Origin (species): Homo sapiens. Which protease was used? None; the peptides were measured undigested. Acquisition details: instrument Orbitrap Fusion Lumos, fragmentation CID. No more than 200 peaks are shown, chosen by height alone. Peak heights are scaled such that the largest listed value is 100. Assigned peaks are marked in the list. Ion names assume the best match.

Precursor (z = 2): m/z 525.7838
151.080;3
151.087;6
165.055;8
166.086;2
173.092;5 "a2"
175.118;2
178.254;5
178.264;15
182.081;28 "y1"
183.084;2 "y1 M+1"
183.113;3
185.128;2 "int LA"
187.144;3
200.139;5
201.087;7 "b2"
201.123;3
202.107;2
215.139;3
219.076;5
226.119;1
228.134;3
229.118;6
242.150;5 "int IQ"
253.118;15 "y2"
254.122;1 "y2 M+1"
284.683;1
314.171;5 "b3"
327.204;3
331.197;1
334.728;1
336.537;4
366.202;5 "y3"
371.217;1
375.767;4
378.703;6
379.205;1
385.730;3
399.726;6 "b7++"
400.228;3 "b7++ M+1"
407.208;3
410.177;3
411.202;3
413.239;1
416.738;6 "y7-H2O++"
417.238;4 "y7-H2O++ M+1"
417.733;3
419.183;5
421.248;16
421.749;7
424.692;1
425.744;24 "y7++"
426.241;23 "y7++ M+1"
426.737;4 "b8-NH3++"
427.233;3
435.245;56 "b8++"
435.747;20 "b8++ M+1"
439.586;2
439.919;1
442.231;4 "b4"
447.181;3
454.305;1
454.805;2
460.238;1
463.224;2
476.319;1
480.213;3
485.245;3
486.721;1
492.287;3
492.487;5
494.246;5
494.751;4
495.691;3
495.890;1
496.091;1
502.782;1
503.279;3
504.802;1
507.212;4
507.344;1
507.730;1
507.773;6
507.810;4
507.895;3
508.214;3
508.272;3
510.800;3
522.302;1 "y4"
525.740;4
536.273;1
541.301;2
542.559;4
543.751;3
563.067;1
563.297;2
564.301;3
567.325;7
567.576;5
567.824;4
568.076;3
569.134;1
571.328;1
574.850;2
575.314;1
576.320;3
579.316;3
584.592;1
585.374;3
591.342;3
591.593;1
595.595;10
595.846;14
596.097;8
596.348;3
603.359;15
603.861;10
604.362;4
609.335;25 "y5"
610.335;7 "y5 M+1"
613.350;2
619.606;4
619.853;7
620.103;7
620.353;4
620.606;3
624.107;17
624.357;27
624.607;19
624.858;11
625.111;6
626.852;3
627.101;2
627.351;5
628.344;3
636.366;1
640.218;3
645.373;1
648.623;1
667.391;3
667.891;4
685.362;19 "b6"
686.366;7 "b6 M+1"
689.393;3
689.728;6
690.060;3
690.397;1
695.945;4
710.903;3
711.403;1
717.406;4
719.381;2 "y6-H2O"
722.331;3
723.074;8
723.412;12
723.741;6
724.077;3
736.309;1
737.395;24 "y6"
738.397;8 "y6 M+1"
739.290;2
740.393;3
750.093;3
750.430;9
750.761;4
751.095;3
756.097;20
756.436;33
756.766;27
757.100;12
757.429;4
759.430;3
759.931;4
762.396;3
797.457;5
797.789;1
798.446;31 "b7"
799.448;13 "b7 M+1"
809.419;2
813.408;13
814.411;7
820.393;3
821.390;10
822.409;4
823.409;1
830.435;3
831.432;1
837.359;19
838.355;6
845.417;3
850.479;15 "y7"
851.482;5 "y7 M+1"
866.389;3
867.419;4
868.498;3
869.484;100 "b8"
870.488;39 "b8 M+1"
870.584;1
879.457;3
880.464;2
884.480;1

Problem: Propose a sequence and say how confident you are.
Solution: AEIQSRLAY
ID confidence: 99%

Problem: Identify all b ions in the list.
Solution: b2, b3, b4, b6, b7 and b8.

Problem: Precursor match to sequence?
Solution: Calc. m/z 525.7826, error +2.4 ppm.

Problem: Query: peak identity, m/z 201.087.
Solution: The annotation at m/z 201.087 is b2, which stands for the first 2 residues (AE), charge 1+.

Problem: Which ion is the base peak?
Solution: m/z 869.484, ion b8, the first 8 residues (AEIQSRLA), charge 1+.